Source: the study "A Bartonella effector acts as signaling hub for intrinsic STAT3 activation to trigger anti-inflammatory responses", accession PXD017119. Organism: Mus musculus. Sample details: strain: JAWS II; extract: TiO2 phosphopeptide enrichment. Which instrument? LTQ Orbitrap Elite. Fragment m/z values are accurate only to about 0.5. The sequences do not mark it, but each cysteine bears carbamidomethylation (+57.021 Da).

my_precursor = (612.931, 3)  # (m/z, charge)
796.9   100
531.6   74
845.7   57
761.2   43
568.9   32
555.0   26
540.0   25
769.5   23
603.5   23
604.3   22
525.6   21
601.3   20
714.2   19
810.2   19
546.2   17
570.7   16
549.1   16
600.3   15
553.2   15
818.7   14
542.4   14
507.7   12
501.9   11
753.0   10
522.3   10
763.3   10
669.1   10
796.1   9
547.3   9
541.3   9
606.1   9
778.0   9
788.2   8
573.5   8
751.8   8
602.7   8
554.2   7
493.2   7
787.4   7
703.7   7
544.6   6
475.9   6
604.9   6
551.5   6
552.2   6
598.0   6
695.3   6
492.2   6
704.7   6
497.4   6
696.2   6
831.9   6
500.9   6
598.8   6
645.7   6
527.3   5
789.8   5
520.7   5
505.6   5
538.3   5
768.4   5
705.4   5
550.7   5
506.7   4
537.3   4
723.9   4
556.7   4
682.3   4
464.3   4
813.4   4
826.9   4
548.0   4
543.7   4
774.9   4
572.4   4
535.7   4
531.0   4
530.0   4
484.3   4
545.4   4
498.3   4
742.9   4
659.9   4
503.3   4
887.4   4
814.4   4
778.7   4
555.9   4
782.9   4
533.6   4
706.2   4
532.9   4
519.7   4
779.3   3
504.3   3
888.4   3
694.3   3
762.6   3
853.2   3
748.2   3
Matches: {"ALQHSYLHKEES[+79.9663]DAE": "99%"}
Chemical formula: C75H114N21O31P
Calculated mass: 1835.7727 Da
From protein: Cyclin-dependent kinase 4 (Cdk4, P30285)
Order taken from the database: A1-S5, Y6-L7, S12-A14
Fragment annotation:
b14-H3PO4+++ or b9-NH3++ 531.6
b5+ 537.3
b9++ 540.0
b11++ 669.1
b13-H3PO4++ 761.2
y13-H3PO4++ 778.0
b7+ 813.4
b14++ 845.7
y7+ 887.4